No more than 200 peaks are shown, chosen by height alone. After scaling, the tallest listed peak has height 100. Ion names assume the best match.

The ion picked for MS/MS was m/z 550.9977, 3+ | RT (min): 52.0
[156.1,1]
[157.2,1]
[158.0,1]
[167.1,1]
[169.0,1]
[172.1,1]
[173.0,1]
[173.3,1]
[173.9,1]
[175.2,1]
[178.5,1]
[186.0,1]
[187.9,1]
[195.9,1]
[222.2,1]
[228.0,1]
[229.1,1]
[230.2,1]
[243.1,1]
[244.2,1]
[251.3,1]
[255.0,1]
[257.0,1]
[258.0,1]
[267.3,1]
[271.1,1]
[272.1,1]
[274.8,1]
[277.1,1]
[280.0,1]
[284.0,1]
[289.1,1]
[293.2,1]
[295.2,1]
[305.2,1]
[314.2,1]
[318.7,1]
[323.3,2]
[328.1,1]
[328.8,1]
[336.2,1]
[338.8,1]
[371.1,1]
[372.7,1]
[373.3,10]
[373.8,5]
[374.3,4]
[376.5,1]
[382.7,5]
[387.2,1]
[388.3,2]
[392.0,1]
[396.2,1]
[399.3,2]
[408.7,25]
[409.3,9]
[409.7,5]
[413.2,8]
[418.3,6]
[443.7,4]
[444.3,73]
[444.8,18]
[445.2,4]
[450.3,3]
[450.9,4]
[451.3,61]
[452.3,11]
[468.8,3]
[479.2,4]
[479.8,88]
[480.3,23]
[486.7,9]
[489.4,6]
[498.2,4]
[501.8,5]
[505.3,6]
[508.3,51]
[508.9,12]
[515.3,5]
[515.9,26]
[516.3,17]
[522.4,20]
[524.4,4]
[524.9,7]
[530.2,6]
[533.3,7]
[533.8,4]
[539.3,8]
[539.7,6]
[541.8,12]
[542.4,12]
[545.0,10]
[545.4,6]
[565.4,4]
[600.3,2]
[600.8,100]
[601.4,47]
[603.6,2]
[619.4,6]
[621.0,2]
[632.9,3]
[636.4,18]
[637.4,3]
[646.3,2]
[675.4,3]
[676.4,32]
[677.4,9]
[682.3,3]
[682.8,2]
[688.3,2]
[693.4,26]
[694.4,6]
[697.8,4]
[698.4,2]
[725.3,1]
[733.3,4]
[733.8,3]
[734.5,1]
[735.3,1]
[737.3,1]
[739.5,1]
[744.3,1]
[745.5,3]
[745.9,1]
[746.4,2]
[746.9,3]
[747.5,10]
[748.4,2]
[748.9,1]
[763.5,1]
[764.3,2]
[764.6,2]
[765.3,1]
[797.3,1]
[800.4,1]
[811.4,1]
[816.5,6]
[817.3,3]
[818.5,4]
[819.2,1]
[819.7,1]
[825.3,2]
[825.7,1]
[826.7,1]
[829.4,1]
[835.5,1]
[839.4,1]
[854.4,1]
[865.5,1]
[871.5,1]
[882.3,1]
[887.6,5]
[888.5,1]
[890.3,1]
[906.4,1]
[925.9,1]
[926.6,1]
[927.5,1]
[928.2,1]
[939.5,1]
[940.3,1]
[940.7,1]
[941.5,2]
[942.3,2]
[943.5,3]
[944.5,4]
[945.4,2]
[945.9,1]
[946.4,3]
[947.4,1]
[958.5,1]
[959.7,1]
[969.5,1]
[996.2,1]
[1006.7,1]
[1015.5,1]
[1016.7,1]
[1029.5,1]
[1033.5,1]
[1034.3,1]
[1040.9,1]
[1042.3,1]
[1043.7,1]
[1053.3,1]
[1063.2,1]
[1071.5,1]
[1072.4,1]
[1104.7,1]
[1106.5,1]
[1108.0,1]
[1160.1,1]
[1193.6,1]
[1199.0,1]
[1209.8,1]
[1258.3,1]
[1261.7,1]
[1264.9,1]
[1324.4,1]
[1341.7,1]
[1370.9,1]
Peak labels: 451.3 y1 +K[TMTpro] | 522.4 y2 +A | 636.4 y3 +N | 693.4 y4 +G | 764.6 y5 +A | 418.3 y6++ +A | 745.5 b5 | 373.3 b5++ | 816.5 b6 +A | 408.7 b6++ | 887.6 b7 +A | 444.3 b7++ | 479.8 b8++ +A | 508.3 b9++ +G | 565.4 b10++ +N | 600.8 b11++ +A | 505.3 y2-NH3 | 619.4 y3-NH3 | 675.4 y4-H2O | 676.4 y4-NH3 | 747.5 y5-NH3 | 545.0 precursor-H2O+++ | 452.3 y1 isotope | 637.4 y3 isotope | 677.4 y4-NH3 isotope | 694.4 y4 isotope | 748.4 y5-NH3 isotope | 817.3 b6 isotope | 888.5 b7 isotope
Top candidate: [TMTpro]-GAVNVAAAGNAK[TMTpro]
P(correct): 99%
Modified residues: a TMTpro tag on the N-terminus and a TMTpro tag on K12 | Chemical formula: C59[13C]14H125N17[15N]4O21 | Precursor mass error: +0.2 ppm | Intensity explained: 59% | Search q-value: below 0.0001 | From protein: Secreted subtilisin-like protease (KY5_1732, A0A291Q4P7) | Protein positions: 330-341 | Order not shown by the fragments: G1-V5

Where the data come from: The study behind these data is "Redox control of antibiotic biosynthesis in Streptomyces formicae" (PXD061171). Species of origin: Streptomyces formicae. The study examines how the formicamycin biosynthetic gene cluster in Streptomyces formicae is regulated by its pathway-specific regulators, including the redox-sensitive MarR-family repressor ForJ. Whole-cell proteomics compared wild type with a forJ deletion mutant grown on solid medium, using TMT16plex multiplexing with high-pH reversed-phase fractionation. Conditions of this sample: material: whole-cell biomass; medium: SFM agar; time: 5 days growth. Proteolysis was carried out with trypsin. The spectra come from Orbitrap Eclipse, and fragmentation was by CID. Fragment m/z values are accurate only to about 0.5.